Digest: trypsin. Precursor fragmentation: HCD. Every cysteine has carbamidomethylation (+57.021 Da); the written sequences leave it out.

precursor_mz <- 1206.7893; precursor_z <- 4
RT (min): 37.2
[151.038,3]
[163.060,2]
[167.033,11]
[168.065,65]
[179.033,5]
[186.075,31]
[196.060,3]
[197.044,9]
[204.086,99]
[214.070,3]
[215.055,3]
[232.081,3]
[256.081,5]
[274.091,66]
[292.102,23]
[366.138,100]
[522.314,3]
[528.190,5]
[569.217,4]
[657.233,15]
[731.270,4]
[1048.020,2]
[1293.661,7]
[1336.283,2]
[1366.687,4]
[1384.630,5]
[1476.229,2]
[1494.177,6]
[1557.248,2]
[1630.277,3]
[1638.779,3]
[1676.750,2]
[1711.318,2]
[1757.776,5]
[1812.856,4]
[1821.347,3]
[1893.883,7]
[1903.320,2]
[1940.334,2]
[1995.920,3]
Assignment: no confident match
Observed mass: 4823.128 Da